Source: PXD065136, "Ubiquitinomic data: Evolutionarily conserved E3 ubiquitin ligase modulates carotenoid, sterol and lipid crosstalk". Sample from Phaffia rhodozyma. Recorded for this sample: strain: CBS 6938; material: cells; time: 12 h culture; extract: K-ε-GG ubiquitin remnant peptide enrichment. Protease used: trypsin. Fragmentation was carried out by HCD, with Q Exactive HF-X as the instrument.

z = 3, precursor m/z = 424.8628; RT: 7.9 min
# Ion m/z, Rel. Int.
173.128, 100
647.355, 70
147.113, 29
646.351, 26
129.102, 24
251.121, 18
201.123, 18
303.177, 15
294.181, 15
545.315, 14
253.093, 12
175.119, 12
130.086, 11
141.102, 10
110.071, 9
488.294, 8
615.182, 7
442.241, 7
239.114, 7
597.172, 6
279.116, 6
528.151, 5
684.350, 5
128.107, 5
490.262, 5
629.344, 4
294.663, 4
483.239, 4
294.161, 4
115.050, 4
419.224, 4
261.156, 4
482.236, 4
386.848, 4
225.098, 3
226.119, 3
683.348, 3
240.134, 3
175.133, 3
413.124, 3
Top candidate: DHC[Carbamidomethyl]DSLK[GG]QR
Match confidence: 99%
Modifications: carbamidomethylation on C3 and a diglycine remnant of ubiquitin on K7
Error: -0.9 ppm
Matched intensity: 18%
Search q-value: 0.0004
Observed mass: 1271.567 Da
What each peak is: y1 = 175.119, y2 = 303.177, y3 = 545.315, b2 = 253.093, b3 = 413.124, b4 = 528.151, b5 = 615.182, b5-H2O = 597.172, a2 = 225.098, H immonium = 110.071